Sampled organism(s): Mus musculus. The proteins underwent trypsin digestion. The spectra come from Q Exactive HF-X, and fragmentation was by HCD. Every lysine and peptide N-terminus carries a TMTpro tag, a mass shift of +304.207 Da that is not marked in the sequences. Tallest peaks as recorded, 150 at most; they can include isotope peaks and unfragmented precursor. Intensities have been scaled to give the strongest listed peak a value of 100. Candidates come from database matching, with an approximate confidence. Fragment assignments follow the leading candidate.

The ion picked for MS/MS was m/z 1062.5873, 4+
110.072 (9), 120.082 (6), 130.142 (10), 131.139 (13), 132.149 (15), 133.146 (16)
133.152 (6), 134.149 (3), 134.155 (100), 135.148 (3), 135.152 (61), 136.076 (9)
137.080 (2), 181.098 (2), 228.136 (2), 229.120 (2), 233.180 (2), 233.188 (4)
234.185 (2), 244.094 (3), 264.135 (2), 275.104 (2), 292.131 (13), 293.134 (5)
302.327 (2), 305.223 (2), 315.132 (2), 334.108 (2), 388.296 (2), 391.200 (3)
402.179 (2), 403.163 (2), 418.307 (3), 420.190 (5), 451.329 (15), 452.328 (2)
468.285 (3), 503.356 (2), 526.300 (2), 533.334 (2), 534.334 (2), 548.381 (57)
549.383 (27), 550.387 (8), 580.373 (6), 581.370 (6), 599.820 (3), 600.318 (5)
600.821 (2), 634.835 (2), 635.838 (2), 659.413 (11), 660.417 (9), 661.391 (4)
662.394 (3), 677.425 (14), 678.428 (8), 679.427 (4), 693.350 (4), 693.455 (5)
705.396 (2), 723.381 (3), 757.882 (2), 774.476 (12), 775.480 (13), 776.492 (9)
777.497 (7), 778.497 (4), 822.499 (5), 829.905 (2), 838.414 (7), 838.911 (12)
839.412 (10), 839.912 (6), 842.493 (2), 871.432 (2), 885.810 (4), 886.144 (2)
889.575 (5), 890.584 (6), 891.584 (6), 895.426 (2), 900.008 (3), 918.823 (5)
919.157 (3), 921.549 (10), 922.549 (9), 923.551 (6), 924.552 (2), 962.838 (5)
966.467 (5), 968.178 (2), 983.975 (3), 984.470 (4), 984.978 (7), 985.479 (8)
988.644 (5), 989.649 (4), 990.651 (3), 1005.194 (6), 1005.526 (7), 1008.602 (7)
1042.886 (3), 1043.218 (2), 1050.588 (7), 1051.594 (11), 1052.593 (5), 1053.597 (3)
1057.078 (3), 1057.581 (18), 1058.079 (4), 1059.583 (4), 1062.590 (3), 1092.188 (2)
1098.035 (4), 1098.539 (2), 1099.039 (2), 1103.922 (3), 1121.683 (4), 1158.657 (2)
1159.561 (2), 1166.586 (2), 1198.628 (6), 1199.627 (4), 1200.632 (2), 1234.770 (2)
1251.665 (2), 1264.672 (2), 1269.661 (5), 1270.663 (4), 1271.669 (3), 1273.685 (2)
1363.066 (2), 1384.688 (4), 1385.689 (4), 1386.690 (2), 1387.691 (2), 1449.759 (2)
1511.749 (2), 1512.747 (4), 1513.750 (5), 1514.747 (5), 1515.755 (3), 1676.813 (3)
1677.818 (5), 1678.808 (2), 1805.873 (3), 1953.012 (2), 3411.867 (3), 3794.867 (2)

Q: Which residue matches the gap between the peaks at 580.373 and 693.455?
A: A gap of 113.082 fits leucine or isoleucine (L/I), residue mass 113.084.

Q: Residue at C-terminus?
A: Lysine (K).

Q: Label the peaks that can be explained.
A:
y1 451.329
y2 580.373
y3 693.455
y4 822.499
y6 1008.602
y7 1121.683
y8 1234.770
b1 468.285
b6 1051.594
b8 1251.665
b9^2 842.493
b10^2 900.008
b13^2 1057.581
b17^2 1273.685
b19^3 918.823
b21^3 1005.194
b22^3 1042.886
b17-H2O^2 1264.672
p^4 1062.590
imm(H) 110.072
imm(F) 120.082
imm(Y) 136.076
reporter 130.142
reporter 131.139
reporter 132.149
reporter 133.146
reporter 133.152
reporter 134.149
reporter 134.155
reporter 135.148
reporter 135.152
imm(Y)+i 137.080
y1+i 452.328
b19^3+i 919.157
b21^3+i 1005.526
b22^3+i 1043.218
b6+i 1052.593
b6+2i 1053.597
b13^2+i 1058.079

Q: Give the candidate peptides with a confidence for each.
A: YLPELMAEKDSLDPSFTHAMQLLSVEIEK (0.99)

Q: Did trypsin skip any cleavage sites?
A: 1: after K9.

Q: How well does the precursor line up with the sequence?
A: Compared with the calculated m/z (1062.5755), the error amounts to +11.1 ppm.

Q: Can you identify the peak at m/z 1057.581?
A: The peak at m/z 1057.581 belongs to b13^2, i.e. the first 13 residues (YLPELMAEKDSLD), charge 2+.

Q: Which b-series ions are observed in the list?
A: b1, b6, b8, b9, b10, b13, b17, b19, b21 and b22.